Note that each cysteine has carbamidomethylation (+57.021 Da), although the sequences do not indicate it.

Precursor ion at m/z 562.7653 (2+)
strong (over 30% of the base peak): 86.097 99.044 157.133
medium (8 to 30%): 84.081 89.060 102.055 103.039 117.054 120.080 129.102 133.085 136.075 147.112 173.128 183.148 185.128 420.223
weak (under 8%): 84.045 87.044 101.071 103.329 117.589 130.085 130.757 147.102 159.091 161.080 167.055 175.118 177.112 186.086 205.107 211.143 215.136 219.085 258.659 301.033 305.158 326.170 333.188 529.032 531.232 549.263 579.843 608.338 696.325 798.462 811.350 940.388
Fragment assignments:
84.045 imm. E-H2O
84.081 imm. K-NH3
86.097 imm. L/I
102.055 imm. E
120.080 imm. F
129.102 y1-H2O
130.085 y1-NH3
147.112 y1
157.133 a2
159.091 imm. W
185.128 b2
333.188 y2
420.223 y3
549.263 y4
696.325 y5
811.350 y6
940.388 y7
Rank 1: ALEDFESWK
Assignment confidence: firm
Modifications: none
Chemical formula: C52H73N11O17
Monoisotopic mass: 1123.5186 Da
Explained intensity: 45%
Species: Nitrospira moscoviensis

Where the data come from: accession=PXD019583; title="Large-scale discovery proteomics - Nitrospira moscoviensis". The sample comes from Nitrospira moscoviensis. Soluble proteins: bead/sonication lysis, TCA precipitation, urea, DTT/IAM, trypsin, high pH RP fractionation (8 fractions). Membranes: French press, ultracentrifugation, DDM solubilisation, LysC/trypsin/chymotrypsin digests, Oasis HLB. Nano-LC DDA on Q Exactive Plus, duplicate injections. Proteolysis was carried out with trypsin.